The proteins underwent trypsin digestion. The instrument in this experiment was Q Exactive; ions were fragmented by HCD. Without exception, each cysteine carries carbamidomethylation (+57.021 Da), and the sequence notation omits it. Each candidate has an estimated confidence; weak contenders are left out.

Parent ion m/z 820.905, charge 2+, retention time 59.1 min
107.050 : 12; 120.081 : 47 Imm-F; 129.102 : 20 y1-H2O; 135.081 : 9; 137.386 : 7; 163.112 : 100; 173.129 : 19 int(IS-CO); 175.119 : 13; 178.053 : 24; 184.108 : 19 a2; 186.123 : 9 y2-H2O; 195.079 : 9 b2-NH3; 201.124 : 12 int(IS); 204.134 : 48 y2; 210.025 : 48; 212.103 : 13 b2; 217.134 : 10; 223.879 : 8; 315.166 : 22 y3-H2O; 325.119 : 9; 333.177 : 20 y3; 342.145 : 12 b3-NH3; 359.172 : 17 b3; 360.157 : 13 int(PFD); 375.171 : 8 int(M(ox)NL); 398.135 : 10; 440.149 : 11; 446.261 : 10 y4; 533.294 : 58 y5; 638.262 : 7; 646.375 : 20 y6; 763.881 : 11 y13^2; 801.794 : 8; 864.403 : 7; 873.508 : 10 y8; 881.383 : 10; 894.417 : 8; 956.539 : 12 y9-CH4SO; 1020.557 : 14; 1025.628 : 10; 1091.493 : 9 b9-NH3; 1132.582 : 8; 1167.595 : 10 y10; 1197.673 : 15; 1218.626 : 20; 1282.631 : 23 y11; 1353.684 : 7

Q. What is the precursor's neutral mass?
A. 1639.795 Da, where the mass equals 2 times (m/z − 1.00728).

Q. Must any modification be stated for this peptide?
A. Yes, it is modified: oxidation on M6.

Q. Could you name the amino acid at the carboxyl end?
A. It is lysine (K).

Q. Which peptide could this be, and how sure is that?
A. NPFDFM(ox)NLISLEGK
How sure: firm, 99%
Alternatives: none in contention

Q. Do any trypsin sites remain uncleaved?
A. None were missed.